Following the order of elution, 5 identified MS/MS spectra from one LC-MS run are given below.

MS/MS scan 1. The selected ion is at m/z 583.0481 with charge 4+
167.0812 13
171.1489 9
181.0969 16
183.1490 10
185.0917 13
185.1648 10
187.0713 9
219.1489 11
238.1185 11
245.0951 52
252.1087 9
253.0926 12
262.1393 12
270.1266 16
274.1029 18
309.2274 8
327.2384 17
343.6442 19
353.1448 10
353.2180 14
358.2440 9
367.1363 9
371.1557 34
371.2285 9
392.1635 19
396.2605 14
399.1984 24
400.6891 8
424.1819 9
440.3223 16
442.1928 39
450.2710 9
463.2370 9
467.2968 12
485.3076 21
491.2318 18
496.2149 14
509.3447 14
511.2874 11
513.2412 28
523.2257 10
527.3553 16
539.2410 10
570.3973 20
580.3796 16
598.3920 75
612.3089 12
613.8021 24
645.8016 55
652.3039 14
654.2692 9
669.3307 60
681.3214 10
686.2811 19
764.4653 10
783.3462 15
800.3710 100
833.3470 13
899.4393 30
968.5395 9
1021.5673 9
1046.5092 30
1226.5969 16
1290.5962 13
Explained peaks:
- 262.1393: y(2) +DK
- 399.1984: y(3) +H
- 513.2412: y(4) +N
- 612.3089: y(5) +V
- 669.3307: y(6) +G
- 800.3710: y(7) +M
- 400.6891: y(7)++
- 899.4393: y(8) +V
- 1046.5092: y(9) +F
- 1290.5962: y(11) +PM[Oxidation]
- 645.8016: y(11)++
- 681.3214: y(12)++ +A
- 327.2384: b(3) +KVV
- 440.3223: b(4) +I
- 527.3553: b(5) +S
- 598.3920: b(6) +A
- 968.5395: b(10)
- 496.2149: y(4)-NH3
- 652.3039: y(6)-NH3
- 783.3462: y(7)-NH3
- 1226.5969: y(11)-CH4SO
- 613.8021: y(11)-CH4SO++
- 309.2274: b(3)-H2O
- 509.3447: b(5)-H2O
- 580.3796: b(6)-H2O
- 764.4653: b(8)-H2O
- 1021.5673: b(11)-H2O
- 511.2874: b(11)-H2O++
- 570.3973: a(6)
- 167.0812: int. PS-H2O
- 185.0917: int. PS
- 187.0713: int. AD
- 245.0951: int. PM[Oxidation]
- 252.1087: int. NH
- 253.0926: int. HD
- 274.1029: int. SAD
- 367.1363: int. NHD
- 371.1557: int. PSAD
- 371.2285: int. VISA
- 392.1635: int. PM[Oxidation]F
- 442.1928: int. PSADA
- 491.2318: int. PM[Oxidation]FV
Peptide: KVVISAPSADAPM[Oxidation]FVMGVNHDK (confident)
Modifications: oxidation on M13 | Theoretical neutral mass: 2328.1606 Da | Error: +1.1 ppm | Intensity explained: 78% | Backbone bonds with an ion: 14 of 21 | Taxon: Acetivibrio thermocellus | Measured neutral mass: 2328.163 Da

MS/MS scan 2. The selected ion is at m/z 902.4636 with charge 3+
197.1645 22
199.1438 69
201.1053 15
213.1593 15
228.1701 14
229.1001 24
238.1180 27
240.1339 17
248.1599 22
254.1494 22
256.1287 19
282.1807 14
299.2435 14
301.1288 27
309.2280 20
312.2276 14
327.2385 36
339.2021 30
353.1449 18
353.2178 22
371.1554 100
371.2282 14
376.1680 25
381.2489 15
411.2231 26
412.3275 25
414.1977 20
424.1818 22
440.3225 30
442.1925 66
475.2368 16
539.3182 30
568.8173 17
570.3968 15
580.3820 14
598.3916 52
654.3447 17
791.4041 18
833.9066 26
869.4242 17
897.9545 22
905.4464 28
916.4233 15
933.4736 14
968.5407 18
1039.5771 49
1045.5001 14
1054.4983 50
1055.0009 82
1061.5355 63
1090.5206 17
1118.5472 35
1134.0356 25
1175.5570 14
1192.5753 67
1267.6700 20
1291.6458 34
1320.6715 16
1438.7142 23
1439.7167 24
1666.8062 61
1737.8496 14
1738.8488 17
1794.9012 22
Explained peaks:
- 248.1599: y(2) +TK
- 411.2231: y(3) +Y
- 539.3182: y(4) +K
- 654.3447: y(5) +D
- 791.4041: y(6) +H
- 905.4464: y(7) +N
- 1061.5355: y(9) +GV
- 1192.5753: y(10) +M
- 1291.6458: y(11) +V
- 1438.7142: y(12) +F
- 1666.8062: y(14) +PM
- 833.9066: y(14)++
- 1737.8496: y(15) +A
- 869.4242: y(15)++
- 1054.4983: y(19)++
- 228.1701: b(2) +KV
- 327.2385: b(3) +V
- 440.3225: b(4) +I
- 598.3916: b(6) +SA
- 968.5407: b(10)
- 1039.5771: b(11) +A
- 568.8173: b(12)++ +P
- 1267.6700: b(13) +M
- 1175.5570: y(10)-NH3
- 1045.5001: y(19)-H2O++
- 309.2280: b(3)-H2O
- 580.3820: b(6)-H2O
- 299.2435: a(3)
- 412.3275: a(4)
- 570.3968: a(6)
- 199.1438: int. VV
- 201.1053: int. PM-CO
- 213.1593: int. VI
- 229.1001: int. PM
- 238.1180: int. SAP-H2O
- 256.1287: int. SAP
- 312.2276: int. VVI
- 371.1554: int. PSAD
- 371.2282: int. VISA
- 376.1680: int. PMF
- 442.1925: int. PSADA
- 475.2368: int. PMFV
- 1055.0009: y(19)++ iso1
- 1439.7167: y(12) iso1
- 1738.8488: y(15) iso1
Peptide: KVVISAPSADAPMFVMGVNHDKYTK (confident)
Modifications: none | Theoretical neutral mass: 2704.3717 Da | Error: -1.0 ppm | Intensity explained: 78% | Backbone bonds with an ion: 17 of 24 | Taxon: Acetivibrio thermocellus | Measured neutral mass: 2704.369 Da

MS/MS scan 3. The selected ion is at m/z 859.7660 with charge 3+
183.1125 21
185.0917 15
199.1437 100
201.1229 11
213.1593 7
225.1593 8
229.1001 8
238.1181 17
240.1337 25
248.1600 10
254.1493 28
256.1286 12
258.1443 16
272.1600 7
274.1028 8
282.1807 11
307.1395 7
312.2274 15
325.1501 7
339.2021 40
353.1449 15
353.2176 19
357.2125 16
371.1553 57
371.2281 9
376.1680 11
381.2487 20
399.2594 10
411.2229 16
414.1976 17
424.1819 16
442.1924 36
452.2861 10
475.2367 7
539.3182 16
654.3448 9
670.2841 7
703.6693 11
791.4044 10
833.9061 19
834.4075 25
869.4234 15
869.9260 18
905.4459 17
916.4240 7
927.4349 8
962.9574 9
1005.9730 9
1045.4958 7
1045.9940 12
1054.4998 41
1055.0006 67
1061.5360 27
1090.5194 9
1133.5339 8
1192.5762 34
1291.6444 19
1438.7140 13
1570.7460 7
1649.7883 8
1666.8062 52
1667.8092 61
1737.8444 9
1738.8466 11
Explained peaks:
- 248.1600: y(2) +TK
- 411.2229: y(3) +Y
- 539.3182: y(4) +K
- 654.3448: y(5) +D
- 791.4044: y(6) +H
- 905.4459: y(7) +N
- 1061.5360: y(9) +GV
- 1192.5762: y(10) +M
- 1291.6444: y(11) +V
- 1438.7140: y(12) +F
- 1666.8062: y(14) +PM
- 833.9061: y(14)++
- 1737.8444: y(15) +A
- 869.4234: y(15)++
- 1005.9730: y(18)++ +SAD
- 1054.4998: y(19)++ +P
- 1133.5339: y(21)++ +SA
- 199.1437: b(2) +VV
- 312.2274: b(3) +I
- 399.2594: b(4) +S
- 1649.7883: y(14)-NH3
- 1045.4958: y(19)-H2O++
- 1045.9940: y(19)-NH3++
- 381.2487: b(4)-H2O
- 452.2861: b(5)-H2O
- 183.1125: int. IS-H2O
- 185.0917: int. PS
- 201.1229: int. IS
- 213.1593: int. VI
- 229.1001: int. PM
- 238.1181: int. SAP-H2O
- 254.1493: int. ISA-H2O
- 256.1286: int. SAP
- 272.1600: int. ISA
- 274.1028: int. SAD
- 371.1553: int. PSAD
- 371.2281: int. VISA
- 376.1680: int. PMF
- 442.1924: int. PSADA
- 475.2367: int. PMFV
- 834.4075: y(14)++ iso1
- 869.9260: y(15)++ iso1
- 1055.0006: y(19)++ iso1
- 1667.8092: y(14) iso1
- 1738.8466: y(15) iso1
Peptide: VVISAPSADAPMFVMGVNHDKYTK (confident)
Modifications: none | Theoretical neutral mass: 2576.2767 Da | Error: -0.2 ppm | Intensity explained: 79% | Backbone bonds with an ion: 17 of 23 | Taxon: Acetivibrio thermocellus | Measured neutral mass: 2576.276 Da

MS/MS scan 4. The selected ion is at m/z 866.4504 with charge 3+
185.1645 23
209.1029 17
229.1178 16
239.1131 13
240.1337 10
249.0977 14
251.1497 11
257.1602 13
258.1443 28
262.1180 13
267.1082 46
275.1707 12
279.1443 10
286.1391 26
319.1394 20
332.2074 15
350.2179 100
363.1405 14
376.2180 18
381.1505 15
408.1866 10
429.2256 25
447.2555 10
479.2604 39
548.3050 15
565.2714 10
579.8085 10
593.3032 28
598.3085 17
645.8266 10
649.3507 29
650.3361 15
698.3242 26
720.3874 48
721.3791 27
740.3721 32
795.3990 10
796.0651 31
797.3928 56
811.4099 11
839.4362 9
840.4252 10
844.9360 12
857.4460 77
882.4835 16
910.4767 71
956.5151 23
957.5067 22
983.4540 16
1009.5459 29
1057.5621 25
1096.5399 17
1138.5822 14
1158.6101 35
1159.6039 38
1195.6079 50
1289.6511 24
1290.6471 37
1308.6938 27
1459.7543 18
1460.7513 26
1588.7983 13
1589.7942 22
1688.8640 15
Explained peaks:
- 275.1707: y(2) +QK
- 376.2180: y(3) +T
- 447.2555: y(4) +A
- 548.3050: y(5) +T
- 649.3507: y(6) +T
- 720.3874: y(7) +A
- 857.4460: y(8) +H
- 429.2256: y(8)++
- 956.5151: y(9) +V
- 1057.5621: y(10) +T
- 1158.6101: y(11) +T
- 579.8085: y(11)++
- 1289.6511: y(12) +M
- 1459.7543: y(14) +GL
- 1588.7983: y(15) +E
- 350.2179: b(3) +VIH
- 479.2604: b(4) +E
- 240.1337: b(4)++
- 593.3032: b(5) +N
- 740.3721: b(6) +F
- 797.3928: b(7) +G
- 910.4767: b(8) +I
- 1009.5459: b(9) +V
- 1138.5822: b(10) +E
- 1195.6079: b(11) +G
- 598.3085: b(11)++
- 1308.6938: b(12) +L
- 257.1602: y(2)-H2O
- 258.1443: y(2)-NH3
- 839.4362: y(8)-H2O
- 840.4252: y(8)-NH3
- 721.3791: y(14)-H2O++
- 332.2074: b(3)-H2O
- 185.1645: a(2)
- 882.4835: a(8)
- 209.1029: int. HA
- 229.1178: int. VE
- 239.1131: int. HE-CO
- 249.0977: int. HE-H2O
- 251.1497: int. IH
- 262.1180: int. NF
- 267.1082: int. HE
- 286.1391: int. VEG
- 319.1394: int. NFG
- 363.1405: int. HEN-H2O
- 381.1505: int. HEN
- 1159.6039: y(11) iso1
- 1290.6471: y(12) iso1
- 1460.7513: y(14) iso1
- 1589.7942: y(15) iso1
Peptide: VIHENFGIVEGLMTTVHATTATQK (confident)
Modifications: none | Theoretical neutral mass: 2596.3319 Da | Error: -1.0 ppm | Intensity explained: 86% | Backbone bonds with an ion: 20 of 23 | Taxon: Acetivibrio thermocellus | Measured neutral mass: 2596.329 Da

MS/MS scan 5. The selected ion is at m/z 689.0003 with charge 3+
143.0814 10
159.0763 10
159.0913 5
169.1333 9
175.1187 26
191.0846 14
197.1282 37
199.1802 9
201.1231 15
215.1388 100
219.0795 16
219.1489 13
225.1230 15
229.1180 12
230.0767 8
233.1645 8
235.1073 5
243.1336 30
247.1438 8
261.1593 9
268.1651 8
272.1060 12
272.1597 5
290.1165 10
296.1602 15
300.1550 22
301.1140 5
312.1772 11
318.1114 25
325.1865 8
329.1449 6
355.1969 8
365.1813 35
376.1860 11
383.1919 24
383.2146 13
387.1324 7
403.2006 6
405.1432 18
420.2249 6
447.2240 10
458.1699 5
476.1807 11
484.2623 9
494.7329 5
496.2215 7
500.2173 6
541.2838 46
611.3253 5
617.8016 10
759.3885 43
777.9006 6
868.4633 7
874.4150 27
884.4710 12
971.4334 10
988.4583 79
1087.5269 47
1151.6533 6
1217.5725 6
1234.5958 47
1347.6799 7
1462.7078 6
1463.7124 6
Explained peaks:
- 175.1187: y(1) +R
- 312.1772: y(2) +H
- 383.2146: y(3) +A
- 484.2623: y(4) +T
- 541.2838: y(5) +G
- 759.3885: y(7) +AF
- 874.4150: y(8) +D
- 988.4583: y(9) +N
- 494.7329: y(9)++
- 1087.5269: y(10) +V
- 1234.5958: y(11) +F
- 617.8016: y(11)++
- 1347.6799: y(12) +I
- 1462.7078: y(13) +D
- 243.1336: b(2) +EL
- 971.4334: y(9)-NH3
- 1217.5725: y(11)-NH3
- 225.1230: b(2)-H2O
- 296.1602: b(3)-H2O
- 383.1919: b(4)-H2O
- 215.1388: a(2)
- 159.0763: int. AS
- 191.0846: int. SM-CO
- 201.1231: int. DI-CO
- 219.0795: int. SM
- 219.1489: int. FV-CO
- 229.1180: int. DI
- 230.0767: int. ND
- 233.1645: int. IF-CO
- 247.1438: int. FV
- 261.1593: int. IF
- 272.1060: int. ASM-H2O
- 272.1597: int. LAS
- 290.1165: int. ASM
- 300.1550: int. ADI
- 301.1140: int. NDA
- 318.1114: int. MAD
- 329.1449: int. VND
- 376.1860: int. DIF
- 403.2006: int. LASM
- 405.1432: int. SMAD
- 447.2240: int. ADIF
- 1463.7124: y(13) iso1
Peptide: ELASMADIFVNDAFGTAHR (confident)
Modifications: none | Theoretical neutral mass: 2063.9735 Da | Error: +2.7 ppm | Intensity explained: 79% | Backbone bonds with an ion: 13 of 18 | Taxon: Thermoclostridium stercorarium | Measured neutral mass: 2063.979 Da

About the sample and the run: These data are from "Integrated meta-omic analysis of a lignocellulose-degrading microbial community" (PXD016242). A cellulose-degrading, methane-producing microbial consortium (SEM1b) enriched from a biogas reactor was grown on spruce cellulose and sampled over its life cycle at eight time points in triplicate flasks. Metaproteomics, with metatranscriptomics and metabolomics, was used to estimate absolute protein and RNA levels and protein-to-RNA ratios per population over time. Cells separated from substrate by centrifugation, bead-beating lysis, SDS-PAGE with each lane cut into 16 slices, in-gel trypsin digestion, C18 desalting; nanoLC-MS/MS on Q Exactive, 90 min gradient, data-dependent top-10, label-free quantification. Sample details: organism: SEM1b microbial consortium (Ruminiclostridium thermocellum, Coprothermobacter proteolyticus, Methanothermobacter thermautotrophicus and others); material: cells from culture; medium: spruce cellulose medium; time: 13 h. Protein digestion was performed with trypsin. The mass spectrometer used was Q Exactive, with HCD as the fragmentation method.